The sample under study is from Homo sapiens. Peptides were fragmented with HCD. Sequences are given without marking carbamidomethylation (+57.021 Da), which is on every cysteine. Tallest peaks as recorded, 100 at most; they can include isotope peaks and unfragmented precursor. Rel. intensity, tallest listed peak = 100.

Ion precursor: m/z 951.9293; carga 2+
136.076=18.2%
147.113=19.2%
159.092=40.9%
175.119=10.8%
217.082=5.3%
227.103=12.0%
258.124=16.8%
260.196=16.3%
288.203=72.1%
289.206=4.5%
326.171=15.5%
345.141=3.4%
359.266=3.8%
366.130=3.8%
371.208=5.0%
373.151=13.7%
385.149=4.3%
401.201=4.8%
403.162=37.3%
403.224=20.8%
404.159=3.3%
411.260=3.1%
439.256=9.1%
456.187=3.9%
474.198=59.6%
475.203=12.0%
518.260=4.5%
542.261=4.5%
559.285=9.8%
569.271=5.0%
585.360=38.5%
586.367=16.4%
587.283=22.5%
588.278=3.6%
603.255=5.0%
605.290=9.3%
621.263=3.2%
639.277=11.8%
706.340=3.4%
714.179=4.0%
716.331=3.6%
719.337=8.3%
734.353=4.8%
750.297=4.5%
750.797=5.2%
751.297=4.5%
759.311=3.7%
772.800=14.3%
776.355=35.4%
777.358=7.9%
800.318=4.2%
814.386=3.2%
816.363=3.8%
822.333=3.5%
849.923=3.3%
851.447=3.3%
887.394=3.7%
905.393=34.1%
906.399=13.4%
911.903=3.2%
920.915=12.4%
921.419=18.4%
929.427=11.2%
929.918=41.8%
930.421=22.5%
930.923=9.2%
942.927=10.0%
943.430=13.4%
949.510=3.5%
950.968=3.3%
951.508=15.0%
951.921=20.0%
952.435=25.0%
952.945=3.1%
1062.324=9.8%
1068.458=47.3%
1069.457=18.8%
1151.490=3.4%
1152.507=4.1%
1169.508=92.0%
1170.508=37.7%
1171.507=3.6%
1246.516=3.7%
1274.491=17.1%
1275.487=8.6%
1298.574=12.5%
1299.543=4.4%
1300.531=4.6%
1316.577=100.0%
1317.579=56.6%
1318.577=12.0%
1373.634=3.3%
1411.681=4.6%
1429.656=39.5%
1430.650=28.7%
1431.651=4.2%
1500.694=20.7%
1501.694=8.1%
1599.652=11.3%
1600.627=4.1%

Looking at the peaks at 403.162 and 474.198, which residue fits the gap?
Gap 71.036: alanine (A), residue mass 71.037.

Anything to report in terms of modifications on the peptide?
Yes, modified as follows: deamidation on N13.

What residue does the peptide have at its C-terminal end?
That is arginine (R).

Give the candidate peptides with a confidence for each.
1. TDWALFTYEGNSN(+0.98)DIR, secure

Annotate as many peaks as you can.
136.076 Y immonium
159.092 W immonium
175.119 y1+
217.082 b2+
258.124 int WA
288.203 y2+
289.206 y2+ isotope
371.208 int WAL
373.151 int DWA
385.149 b3-H2O+
403.162 b3+
456.187 b4-H2O+
474.198 b4+
475.203 b4+ isotope
518.260 y4+
559.285 a5+
569.271 b5-H2O+
587.283 b5+
605.290 y5+
719.337 y6+
734.353 b6+
776.355 y7+
777.358 y7+ isotope
887.394 y8-H2O+
905.393 y8+
906.399 y8+ isotope
942.927 parent-H2O++
943.430 parent-H2O++ isotope
1068.458 y9+
1069.457 y9+ isotope
1151.490 y10-H2O+
1169.508 y10+
1170.508 y10+ isotope
1171.507 y10+ 2nd isotope
1298.574 b11+
1299.543 y11-NH3+
1316.577 y11+
1317.579 y11+ isotope
1318.577 y11+ 2nd isotope
1429.656 y12+
1430.650 y12+ isotope
1431.651 y12+ 2nd isotope
1500.694 y13+
1501.694 y13+ isotope